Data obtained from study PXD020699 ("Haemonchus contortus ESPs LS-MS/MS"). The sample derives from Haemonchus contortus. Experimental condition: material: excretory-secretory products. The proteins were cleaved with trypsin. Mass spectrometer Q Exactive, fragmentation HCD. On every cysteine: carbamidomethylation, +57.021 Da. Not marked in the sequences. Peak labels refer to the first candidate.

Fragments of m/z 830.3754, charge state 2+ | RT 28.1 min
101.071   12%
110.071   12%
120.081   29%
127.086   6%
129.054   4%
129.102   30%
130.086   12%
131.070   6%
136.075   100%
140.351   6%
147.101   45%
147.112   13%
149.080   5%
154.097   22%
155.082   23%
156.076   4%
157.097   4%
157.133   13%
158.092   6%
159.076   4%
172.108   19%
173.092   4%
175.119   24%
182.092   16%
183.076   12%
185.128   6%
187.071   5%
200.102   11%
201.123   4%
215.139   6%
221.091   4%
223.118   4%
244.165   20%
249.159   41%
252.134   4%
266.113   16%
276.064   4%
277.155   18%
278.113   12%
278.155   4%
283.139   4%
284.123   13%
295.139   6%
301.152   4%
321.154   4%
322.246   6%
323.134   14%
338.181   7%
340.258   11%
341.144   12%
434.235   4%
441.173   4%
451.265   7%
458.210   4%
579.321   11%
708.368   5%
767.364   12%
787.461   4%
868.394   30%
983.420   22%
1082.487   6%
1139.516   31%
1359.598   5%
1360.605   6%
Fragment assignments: 175.119: y1, 338.181: y2, 451.265: y3, 579.321: y4, 708.368: y5, 868.394: y6, 983.420: y7, 1082.487: y8, 1139.516: y9, 1359.598: y11, 200.102: b2, 301.152: b3, 158.092: y1-NH3, 321.154: y2-NH3, 434.235: y3-NH3, 182.092: b2-H2O, 183.076: b2-NH3, 283.139: b3-H2O, 284.123: b3-NH3, 341.144: b4-NH3, 101.071: a1, 172.108: a2, 129.102: GV-CO internal, 155.082: AT-H2O internal, 157.097: GV internal, 159.076: TG internal, 173.092: AT internal, 221.091: GY internal, 249.159: IY-CO internal, 276.064: DC internal, 277.155: IY internal, 278.113: GYG internal, 136.075: immonium Y, 1360.605: y11 iso1
Interpretation: QATGYGVDCEQIYR
Confidence: 0.99
Modifications: only the fixed ones
Chemical formula: C70H106N20O25S
Monoisotopic mass: 1658.7359 Da
Error: +0.2 ppm
Share of listed intensity explained: 63%
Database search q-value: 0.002
Peptide ends: one end was not made by the enzyme